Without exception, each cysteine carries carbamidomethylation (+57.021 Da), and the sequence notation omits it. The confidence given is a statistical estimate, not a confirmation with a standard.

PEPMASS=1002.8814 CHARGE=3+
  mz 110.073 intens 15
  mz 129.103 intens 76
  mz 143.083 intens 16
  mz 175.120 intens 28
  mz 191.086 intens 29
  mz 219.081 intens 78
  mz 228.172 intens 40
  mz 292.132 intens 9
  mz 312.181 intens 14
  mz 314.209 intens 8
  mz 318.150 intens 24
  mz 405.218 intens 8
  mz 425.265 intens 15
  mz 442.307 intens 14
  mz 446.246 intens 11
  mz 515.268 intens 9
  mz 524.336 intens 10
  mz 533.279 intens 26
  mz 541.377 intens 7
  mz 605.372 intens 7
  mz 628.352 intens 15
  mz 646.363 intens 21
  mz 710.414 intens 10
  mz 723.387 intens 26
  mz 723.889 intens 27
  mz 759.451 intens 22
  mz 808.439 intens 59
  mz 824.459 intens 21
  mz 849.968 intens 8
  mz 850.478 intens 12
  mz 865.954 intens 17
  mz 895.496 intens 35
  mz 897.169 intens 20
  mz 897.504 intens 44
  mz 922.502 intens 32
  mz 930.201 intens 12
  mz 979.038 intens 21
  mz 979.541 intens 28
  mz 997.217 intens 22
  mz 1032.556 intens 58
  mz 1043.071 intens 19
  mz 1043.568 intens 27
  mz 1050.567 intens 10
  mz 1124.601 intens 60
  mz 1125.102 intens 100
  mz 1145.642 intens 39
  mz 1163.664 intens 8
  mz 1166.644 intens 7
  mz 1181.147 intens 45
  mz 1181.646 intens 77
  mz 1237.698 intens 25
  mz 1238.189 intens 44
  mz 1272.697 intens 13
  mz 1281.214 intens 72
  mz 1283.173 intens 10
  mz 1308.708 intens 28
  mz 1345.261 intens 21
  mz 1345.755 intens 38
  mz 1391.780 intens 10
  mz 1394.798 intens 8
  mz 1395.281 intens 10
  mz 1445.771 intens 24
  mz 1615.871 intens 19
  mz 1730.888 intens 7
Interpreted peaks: 175.12 (y(1)); 312.18 (y(2)); 425.27 (y(3)); 524.34 (y(4)); 710.41 (y(5)); 824.46 (y(6)); 895.50 (y(7)); 1032.56 (y(8)); 1145.64 (y(9)); 1308.71 (y(10)); 1445.77 (y(11)); 723.39 (y(11)++); 1615.87 (y(13)); 808.44 (y(13)++); 1730.89 (y(14)); 865.95 (y(14)++); 979.04 (y(16)++); 1043.07 (y(17)++); 1124.60 (y(18)++); 1181.15 (y(19)++); 1237.70 (y(20)++); 1281.21 (y(21)++); 1345.26 (y(22)++); 897.17 (y(22)+++); 1394.80 (y(23)++); 219.08 (b(2)); 318.15 (b(3)); 446.25 (b(4)); 533.28 (b(5)); 646.36 (b(6)); 759.45 (b(7)); 922.50 (b(8)); 1050.57 (b(9)); 1163.66 (b(10)); 1391.78 (b(12)); 849.97 (b(15)++); 1272.70 (y(21)-NH3++); 515.27 (b(5)-H2O); 628.35 (b(6)-H2O); 979.54 (b(17)-NH3++); 1283.17 (b(22)-NH3++); 191.09 (a(2)); 997.22 (precursor-NH3+++); 228.17 (VK internal); 292.13 (YQ internal); 314.21 (SLL internal); 405.22 (LYQ internal); 442.31 (KSLL internal); 110.07 (immonium H); 723.89 (y(11)++ M+1); 897.50 (y(22)+++ M+1); 1043.57 (y(17)++ M+1); 1125.10 (y(18)++ M+1); 1181.65 (y(19)++ M+1); 1238.19 (y(20)++ M+1); 1345.76 (y(22)++ M+1)
Peptide: SMVKSLLYQILDGIHYLHANWVLHR 99%
Modified residues: none | Explained intensity: 91% | Protein: Cyclin-dependent kinase 19 (CDK19, Q9BWU1) | Taxon: Homo sapiens | Precursor neutral mass: 3005.622 Da

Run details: Material from Homo sapiens was analysed. The protease used was trypsin. Precursor fragmentation: HCD.